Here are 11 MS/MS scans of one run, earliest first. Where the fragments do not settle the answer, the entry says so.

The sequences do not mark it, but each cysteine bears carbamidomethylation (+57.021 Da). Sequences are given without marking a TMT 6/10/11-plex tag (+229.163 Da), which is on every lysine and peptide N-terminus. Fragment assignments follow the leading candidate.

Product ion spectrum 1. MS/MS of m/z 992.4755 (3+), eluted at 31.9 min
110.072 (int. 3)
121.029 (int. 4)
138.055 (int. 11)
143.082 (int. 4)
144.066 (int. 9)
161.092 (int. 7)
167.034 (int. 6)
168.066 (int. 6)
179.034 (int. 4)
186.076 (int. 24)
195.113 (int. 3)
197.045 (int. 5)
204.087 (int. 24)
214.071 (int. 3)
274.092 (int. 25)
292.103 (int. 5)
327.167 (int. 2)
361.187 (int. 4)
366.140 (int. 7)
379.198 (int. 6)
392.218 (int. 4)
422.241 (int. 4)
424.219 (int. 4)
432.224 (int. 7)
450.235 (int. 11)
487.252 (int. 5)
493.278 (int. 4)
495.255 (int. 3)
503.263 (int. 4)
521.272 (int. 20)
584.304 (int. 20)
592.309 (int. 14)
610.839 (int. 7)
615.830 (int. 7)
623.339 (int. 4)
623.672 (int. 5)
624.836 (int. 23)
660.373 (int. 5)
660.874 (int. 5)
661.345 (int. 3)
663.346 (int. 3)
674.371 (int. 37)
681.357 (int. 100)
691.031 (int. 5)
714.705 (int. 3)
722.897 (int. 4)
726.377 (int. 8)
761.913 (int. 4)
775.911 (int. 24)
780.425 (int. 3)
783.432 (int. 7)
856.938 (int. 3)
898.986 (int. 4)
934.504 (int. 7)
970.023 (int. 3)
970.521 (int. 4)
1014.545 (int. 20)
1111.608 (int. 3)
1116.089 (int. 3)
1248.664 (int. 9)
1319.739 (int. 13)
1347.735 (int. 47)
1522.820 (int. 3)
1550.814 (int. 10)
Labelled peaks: 110.072 immonium H, 138.055 HexNAc fragment oxonium, 143.082 y2-18, 144.066 HexNAc fragment oxonium, 161.092 y2, 168.066 HexNAc-2H2O oxonium, 186.076 HexNAc-H2O oxonium, 195.113 internal PP, 204.087 HexNAc oxonium, 274.092 NeuAc-H2O oxonium, 292.103 NeuAc oxonium, 327.167 internal PSAA, 366.140 HexHexNAc oxonium, 379.198 internal PPPS, 392.218 b5^2+, 424.219 internal PPSAA, 450.235 internal PPPSA, 487.252 y6, 495.255 internal PPSAAA, 521.272 internal PPPSAA, 584.304 y7, 615.830 b10-18^2+, 623.339 y14^2+, 624.836 b10^2+, 663.346 y8-18, 674.371 b11^2+, 681.357 y8, 722.897 b12^2+, 780.425 y9, 783.432 b5, 898.986 b16^2+, 934.504 b17^2+, 970.023 b18^2+, 970.521 b18^2+ isotope, 1014.545 Y0^2+, 1111.608 b9, 1116.089 Y1^2+, 1248.664 b10, 1319.739 a11, 1347.735 b11
Shortlist:
  NRPADVAASHVPPPSAAAA plus O-linked sugar of composition HexNAc1Hex1NeuAc2 (+947.323 Da), site not determined - 0.90
Precursor neutral mass: 2974.405 Da

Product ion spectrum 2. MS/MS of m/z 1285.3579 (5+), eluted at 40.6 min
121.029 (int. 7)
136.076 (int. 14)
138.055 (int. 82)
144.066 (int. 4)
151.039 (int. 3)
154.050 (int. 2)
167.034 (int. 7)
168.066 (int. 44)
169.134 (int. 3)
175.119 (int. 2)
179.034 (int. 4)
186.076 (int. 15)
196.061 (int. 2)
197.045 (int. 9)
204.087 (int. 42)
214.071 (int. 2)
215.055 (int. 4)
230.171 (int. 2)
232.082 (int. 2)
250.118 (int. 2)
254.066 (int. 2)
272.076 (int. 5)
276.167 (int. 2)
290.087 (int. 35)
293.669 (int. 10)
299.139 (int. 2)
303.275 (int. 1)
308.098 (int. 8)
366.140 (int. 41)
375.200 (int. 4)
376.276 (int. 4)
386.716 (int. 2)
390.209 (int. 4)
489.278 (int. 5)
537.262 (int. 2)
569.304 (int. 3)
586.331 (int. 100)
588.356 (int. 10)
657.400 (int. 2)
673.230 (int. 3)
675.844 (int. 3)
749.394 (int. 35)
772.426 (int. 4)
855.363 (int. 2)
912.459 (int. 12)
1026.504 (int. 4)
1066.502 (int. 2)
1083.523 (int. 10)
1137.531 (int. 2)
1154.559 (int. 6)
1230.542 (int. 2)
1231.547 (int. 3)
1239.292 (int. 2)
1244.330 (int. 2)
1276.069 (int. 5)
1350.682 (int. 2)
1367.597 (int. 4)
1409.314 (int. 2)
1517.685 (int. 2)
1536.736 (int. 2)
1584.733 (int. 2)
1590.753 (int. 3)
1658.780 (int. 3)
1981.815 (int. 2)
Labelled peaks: -
Shortlist: unknown
Precursor neutral mass: 6421.753 Da

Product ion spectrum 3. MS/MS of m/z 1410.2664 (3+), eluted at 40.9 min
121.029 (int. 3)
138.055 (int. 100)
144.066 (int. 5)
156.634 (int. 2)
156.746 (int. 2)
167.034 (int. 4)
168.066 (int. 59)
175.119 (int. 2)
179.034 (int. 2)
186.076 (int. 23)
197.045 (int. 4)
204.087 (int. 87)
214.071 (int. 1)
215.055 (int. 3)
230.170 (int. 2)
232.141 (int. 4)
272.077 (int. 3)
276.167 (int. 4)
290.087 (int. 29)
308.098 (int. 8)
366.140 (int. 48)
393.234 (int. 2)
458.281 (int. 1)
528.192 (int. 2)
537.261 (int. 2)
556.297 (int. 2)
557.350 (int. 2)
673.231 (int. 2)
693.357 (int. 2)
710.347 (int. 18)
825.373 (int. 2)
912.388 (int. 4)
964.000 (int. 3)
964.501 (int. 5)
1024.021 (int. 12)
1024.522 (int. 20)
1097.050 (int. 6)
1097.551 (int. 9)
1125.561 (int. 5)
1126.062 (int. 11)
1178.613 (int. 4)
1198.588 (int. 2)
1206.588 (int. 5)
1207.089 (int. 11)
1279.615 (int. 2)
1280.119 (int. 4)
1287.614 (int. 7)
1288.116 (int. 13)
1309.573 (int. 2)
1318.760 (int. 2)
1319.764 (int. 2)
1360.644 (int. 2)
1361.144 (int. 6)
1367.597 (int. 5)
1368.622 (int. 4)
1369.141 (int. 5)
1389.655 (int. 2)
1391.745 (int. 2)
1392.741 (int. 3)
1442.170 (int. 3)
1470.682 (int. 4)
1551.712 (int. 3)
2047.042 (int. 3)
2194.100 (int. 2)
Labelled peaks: 138.055 HexNAc fragment oxonium, 144.066 HexNAc fragment oxonium, 168.066 HexNAc-2H2O oxonium, 175.119 y1, 186.076 HexNAc-H2O oxonium, 204.087 HexNAc oxonium, 230.170 cleaved tag, 276.167 y2, 290.087 NeuGc-H2O oxonium, 308.098 NeuGc oxonium, 366.140 HexHexNAc oxonium, 393.234 b1, 528.192 Hex2HexNAc oxonium, 556.297 b2, 693.357 b3, 1024.021 Y1^2+, 1024.522 Y1^2+ isotope, 1097.050 Y1+Fuc^2+, 1097.551 Y1+Fuc^2+ isotope, 1125.561 Y2^2+, 1126.062 Y2^2+ isotope, 1198.588 Y2+Fuc^2+, 1206.588 Y3^2+, 1207.089 Y3^2+ isotope, 1287.614 Y4^2+, 1288.116 Y4^2+ isotope, 2047.042 Y1
Shortlist:
  YYHGELSYLN[+2382.8202]VTR selected as M+2 - 0.90
Precursor neutral mass: 4227.777 Da (M+2 peak)

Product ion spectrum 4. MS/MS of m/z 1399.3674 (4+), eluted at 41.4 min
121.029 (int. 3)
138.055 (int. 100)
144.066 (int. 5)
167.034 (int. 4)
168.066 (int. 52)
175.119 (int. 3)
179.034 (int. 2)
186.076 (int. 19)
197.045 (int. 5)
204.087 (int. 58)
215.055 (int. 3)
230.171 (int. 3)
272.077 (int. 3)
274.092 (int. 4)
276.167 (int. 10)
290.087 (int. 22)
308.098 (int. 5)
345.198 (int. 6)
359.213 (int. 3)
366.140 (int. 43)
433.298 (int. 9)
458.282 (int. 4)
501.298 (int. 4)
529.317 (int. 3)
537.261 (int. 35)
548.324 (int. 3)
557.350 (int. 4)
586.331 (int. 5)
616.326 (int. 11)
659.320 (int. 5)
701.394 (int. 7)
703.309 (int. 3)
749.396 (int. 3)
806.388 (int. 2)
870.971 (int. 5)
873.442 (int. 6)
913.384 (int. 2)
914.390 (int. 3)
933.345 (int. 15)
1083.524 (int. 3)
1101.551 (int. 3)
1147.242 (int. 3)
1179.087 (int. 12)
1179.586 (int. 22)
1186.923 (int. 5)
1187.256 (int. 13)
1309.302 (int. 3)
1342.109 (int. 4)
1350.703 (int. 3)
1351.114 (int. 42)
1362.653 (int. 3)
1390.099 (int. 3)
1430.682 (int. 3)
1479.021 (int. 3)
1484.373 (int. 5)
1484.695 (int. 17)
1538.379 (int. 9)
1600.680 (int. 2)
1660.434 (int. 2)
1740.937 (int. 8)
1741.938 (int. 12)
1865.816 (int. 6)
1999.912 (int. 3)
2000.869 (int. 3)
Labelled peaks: 138.055 HexNAc fragment oxonium, 144.066 HexNAc fragment oxonium, 168.066 HexNAc-2H2O oxonium, 175.119 y1, 186.076 HexNAc-H2O oxonium, 204.087 HexNAc oxonium, 230.171 cleaved tag, 276.167 y2, 290.087 NeuGc-H2O oxonium, 308.098 NeuGc oxonium, 366.140 HexHexNAc oxonium, 501.298 b2, 586.331 y5, 616.326 b3, 749.396 y6, 1083.524 y9, 1186.923 Y1^3+, 1187.256 Y1^3+ isotope, 1362.653 Y4^3+
Shortlist:
  RDDYRPTWTLN[+2236.7623]QTEPVAGNYYPVNTR selected as M+2 - 0.90
Precursor neutral mass: 5593.440 Da (M+2 peak)

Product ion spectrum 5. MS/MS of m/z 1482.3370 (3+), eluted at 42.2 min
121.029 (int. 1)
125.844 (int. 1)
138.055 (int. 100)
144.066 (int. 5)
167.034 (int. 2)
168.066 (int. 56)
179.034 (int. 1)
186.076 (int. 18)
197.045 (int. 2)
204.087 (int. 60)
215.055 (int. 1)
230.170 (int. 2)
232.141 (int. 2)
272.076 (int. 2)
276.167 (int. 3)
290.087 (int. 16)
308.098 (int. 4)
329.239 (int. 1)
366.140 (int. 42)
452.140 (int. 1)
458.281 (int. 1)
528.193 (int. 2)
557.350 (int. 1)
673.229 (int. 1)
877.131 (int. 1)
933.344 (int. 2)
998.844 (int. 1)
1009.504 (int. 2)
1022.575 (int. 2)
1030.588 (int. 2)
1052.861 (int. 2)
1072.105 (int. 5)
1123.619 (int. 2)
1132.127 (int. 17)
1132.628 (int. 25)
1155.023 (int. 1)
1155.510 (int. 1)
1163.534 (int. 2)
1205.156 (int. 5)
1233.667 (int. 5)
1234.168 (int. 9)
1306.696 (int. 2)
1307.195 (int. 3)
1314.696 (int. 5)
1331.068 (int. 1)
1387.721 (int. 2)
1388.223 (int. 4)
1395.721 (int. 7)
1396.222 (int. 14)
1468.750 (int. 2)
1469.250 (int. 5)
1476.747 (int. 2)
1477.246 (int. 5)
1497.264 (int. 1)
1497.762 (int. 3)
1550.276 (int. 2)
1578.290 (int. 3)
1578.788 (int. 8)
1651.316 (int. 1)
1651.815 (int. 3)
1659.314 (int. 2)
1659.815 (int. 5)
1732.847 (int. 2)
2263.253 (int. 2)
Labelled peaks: -
Shortlist: not identified
Precursor neutral mass: 4443.989 Da

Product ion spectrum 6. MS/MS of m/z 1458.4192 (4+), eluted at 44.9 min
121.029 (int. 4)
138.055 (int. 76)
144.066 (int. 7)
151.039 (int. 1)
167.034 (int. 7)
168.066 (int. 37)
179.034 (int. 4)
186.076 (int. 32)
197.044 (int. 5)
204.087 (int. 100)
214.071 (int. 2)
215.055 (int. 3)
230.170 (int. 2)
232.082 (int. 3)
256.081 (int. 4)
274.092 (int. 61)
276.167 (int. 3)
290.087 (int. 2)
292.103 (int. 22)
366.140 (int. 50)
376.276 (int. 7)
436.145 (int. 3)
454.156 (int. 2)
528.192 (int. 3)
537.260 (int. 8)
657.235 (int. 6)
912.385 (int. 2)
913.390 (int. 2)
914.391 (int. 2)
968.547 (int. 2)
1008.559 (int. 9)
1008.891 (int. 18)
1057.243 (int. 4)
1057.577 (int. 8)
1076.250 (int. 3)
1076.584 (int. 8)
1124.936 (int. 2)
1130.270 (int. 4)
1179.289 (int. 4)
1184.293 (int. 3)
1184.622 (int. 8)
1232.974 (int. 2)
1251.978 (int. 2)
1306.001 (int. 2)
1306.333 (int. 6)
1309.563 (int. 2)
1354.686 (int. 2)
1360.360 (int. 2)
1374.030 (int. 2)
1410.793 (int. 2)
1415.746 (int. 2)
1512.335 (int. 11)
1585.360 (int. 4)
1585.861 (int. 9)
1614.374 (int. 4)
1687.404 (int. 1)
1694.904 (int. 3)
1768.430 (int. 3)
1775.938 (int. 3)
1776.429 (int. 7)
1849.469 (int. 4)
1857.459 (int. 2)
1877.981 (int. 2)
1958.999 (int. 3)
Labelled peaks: -
Shortlist: none found
Precursor neutral mass: 5829.648 Da

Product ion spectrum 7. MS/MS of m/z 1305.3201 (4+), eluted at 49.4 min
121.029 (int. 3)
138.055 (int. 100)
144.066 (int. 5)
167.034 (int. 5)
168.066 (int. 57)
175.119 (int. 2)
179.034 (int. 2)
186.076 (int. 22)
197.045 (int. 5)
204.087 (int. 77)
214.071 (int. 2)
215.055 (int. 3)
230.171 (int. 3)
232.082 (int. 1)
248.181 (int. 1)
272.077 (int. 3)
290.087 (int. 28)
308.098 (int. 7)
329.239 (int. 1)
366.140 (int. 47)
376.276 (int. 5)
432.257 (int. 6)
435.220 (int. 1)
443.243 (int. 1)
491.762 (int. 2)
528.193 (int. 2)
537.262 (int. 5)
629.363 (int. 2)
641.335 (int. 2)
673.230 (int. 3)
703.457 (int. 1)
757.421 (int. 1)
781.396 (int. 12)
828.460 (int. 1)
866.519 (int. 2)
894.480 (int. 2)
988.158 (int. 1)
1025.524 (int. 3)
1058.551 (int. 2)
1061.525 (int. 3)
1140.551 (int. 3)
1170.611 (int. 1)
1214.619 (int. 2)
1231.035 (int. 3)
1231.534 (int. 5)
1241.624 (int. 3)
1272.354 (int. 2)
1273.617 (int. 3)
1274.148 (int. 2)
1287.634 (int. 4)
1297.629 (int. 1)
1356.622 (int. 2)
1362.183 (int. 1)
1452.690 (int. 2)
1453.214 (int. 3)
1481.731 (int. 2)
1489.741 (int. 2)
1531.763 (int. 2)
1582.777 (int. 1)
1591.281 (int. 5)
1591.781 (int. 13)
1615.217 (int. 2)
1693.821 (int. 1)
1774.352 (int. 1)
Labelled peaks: 138.055 HexNAc fragment oxonium, 144.066 HexNAc fragment oxonium, 168.066 HexNAc-2H2O oxonium, 175.119 y1, 186.076 HexNAc-H2O oxonium, 204.087 HexNAc oxonium, 230.171 cleaved tag, 329.239 b1, 366.140 HexHexNAc oxonium, 432.257 y4, 443.243 b6^2+, 528.193 Hex2HexNAc oxonium, 629.363 b3, 757.421 b4, 781.396 y7, 828.460 b5, 894.480 y8, 1025.524 y9, 1140.551 y10, 1356.622 y12, 1452.690 y13-17, 1489.741 Y0^2+, 1591.281 Y1^2+, 1591.781 Y1^2+ isotope
Shortlist:
  VYHQAGYLNFSITDDMLPHDSGIR plus an N-glycan near 2239 Da; its composition is open, taking the precursor as the M+1 isotope peak - 0.90
Precursor neutral mass: 5217.251 Da

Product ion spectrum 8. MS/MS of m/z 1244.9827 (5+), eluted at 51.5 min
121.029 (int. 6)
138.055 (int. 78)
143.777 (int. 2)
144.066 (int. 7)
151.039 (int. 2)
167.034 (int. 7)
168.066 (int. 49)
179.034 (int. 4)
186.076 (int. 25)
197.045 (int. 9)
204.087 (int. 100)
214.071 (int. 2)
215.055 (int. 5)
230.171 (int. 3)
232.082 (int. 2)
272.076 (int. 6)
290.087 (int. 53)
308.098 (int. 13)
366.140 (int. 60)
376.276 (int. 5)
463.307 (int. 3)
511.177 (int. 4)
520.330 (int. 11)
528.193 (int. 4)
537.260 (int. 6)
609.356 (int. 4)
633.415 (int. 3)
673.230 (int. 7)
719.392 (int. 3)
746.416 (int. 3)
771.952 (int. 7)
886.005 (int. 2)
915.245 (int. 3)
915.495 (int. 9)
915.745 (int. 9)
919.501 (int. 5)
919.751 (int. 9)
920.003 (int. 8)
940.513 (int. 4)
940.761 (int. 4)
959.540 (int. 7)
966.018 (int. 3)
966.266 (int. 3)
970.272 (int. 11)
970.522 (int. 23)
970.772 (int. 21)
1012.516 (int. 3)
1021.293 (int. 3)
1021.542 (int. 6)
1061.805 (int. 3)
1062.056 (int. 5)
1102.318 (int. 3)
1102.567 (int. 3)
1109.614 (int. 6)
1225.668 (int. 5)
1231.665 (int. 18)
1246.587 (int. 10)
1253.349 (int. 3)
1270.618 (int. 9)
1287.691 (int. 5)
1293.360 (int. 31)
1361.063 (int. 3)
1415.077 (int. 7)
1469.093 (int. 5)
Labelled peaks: 138.055 HexNAc fragment oxonium, 144.066 HexNAc fragment oxonium, 168.066 HexNAc-2H2O oxonium, 186.076 HexNAc-H2O oxonium, 204.087 HexNAc oxonium, 230.171 cleaved tag, 290.087 NeuGc-H2O oxonium, 308.098 NeuGc oxonium, 366.140 HexHexNAc oxonium, 376.276 y1, 463.307 y2, 520.330 y3, 528.193 Hex2HexNAc oxonium, 609.356 b3, 633.415 y4, 746.416 b4, 771.952 y9^2+, 886.005 y11^2+, 919.501 Y0^4+, 919.751 Y0^4+ isotope, 920.003 Y0^4+ 2nd isotope, 959.540 y12^2+, 970.272 Y1^4+, 970.522 Y1^4+ isotope, 970.772 Y1^4+ 2nd isotope, 1109.614 y15^2+, 1225.668 Y0^3+, 1293.360 Y1^3+, 1361.063 Y2^3+, 1415.077 Y3^3+, 1469.093 Y4^3+
Shortlist:
  ELHHLQEQNVSNVFLDKEEFFIGSK carrying about 2545 Da of N-glycan of unsettled composition, taking the precursor as the M+1 isotope peak - 0.90
Precursor neutral mass: 6219.877 Da

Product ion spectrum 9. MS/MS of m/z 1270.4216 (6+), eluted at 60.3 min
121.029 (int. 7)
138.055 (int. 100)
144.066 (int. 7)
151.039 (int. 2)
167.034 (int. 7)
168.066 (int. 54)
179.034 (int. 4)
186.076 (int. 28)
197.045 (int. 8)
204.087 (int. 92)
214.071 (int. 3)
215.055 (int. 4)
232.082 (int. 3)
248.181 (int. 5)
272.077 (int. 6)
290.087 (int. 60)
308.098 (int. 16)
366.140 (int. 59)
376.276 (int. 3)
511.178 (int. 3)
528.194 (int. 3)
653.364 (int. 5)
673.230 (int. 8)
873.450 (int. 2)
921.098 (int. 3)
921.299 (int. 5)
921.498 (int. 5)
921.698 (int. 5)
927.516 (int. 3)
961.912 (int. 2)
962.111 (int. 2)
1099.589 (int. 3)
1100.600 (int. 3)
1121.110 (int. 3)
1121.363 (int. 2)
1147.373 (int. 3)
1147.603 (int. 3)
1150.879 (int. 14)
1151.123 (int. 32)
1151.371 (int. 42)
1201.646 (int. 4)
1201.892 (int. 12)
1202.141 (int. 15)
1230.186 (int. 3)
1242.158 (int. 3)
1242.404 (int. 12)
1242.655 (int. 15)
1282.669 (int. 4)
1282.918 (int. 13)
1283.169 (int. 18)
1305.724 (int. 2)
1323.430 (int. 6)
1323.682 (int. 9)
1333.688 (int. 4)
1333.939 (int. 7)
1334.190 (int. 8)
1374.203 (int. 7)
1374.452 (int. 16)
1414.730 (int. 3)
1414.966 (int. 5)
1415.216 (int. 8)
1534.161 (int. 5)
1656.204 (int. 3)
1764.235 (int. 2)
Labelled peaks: -
Shortlist: unassigned
Precursor neutral mass: 7616.486 Da

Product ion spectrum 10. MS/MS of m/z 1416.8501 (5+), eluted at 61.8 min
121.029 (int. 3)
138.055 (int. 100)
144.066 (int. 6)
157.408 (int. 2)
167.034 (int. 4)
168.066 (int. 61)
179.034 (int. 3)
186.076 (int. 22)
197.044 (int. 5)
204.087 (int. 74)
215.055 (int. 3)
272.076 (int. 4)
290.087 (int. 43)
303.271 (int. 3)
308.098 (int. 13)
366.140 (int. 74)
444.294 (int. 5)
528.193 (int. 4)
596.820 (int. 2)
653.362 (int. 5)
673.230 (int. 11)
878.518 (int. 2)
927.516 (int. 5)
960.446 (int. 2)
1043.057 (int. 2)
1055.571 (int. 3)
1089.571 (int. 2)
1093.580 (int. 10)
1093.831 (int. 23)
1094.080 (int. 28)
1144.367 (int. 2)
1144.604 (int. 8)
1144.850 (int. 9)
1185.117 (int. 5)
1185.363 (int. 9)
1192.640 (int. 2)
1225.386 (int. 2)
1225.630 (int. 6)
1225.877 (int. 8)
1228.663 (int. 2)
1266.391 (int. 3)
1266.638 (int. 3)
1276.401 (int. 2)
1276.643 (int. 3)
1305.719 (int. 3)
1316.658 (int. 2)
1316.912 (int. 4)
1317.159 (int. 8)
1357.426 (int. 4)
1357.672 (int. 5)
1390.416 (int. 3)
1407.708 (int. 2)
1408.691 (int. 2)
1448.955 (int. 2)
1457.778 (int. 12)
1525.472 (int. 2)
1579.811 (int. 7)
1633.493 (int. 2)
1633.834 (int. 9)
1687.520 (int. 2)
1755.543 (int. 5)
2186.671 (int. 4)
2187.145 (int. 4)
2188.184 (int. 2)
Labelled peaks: -
Shortlist: not identified
Precursor neutral mass: 7079.214 Da

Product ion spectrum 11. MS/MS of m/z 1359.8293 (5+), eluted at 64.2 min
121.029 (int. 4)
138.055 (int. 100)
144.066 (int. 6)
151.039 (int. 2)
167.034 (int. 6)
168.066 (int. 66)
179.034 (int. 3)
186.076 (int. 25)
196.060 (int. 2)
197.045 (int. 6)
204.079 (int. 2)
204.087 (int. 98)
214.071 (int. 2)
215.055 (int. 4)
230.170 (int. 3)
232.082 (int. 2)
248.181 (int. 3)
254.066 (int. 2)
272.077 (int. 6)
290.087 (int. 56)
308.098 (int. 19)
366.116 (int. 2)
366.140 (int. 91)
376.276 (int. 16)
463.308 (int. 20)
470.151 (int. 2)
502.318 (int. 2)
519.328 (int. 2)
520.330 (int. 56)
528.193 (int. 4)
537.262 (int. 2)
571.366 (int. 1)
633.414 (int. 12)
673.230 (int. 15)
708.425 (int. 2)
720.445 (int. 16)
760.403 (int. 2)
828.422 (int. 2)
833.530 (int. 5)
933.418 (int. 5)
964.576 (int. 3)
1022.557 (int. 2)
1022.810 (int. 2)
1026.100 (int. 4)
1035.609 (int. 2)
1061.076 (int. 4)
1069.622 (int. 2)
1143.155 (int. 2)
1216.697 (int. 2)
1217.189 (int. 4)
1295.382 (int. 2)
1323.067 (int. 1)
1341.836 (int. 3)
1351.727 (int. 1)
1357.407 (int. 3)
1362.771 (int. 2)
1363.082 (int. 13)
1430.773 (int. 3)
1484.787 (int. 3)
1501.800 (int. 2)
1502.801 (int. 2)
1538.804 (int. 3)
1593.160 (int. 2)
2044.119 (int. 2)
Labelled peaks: 138.055 HexNAc fragment oxonium, 144.066 HexNAc fragment oxonium, 168.066 HexNAc-2H2O oxonium, 186.076 HexNAc-H2O oxonium, 204.087 HexNAc oxonium, 230.170 cleaved tag, 290.087 NeuGc-H2O oxonium, 308.098 NeuGc oxonium, 366.140 HexHexNAc oxonium, 376.276 y1, 463.308 y2, 502.318 y3-18, 520.330 y3, 528.193 Hex2HexNAc oxonium, 633.414 y4, 720.445 y5, 833.530 y6, 964.576 y7, 1022.557 Y0^4+, 1022.810 Y0^4+ isotope, 1035.609 y8, 1363.082 Y0^3+, 1430.773 Y1^3+, 2044.119 Y0^2+
Shortlist:
  LYRELVHQSN[+2705.9054]TSNIFFSPVSIATAFAMLSLGSK selected as M+2 - 0.90
Precursor neutral mass: 6794.110 Da (M+2 peak)

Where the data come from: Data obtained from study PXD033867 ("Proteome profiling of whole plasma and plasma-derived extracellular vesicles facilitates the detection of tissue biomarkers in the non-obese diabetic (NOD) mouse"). Organism(s): Mus musculus. Plasma depleted of albumin, transferrin and IgG, TMT 10-plex labelled, peptides fractionated by HiRIEF (IPG 3-10), then LC-MS/MS on Q Exactive HF. The sample: strain: NOD; fraction: HiRIEF fraction 02. Digestion protease: trypsin. MS instrument: Q Exactive HF | fragmentation: HCD.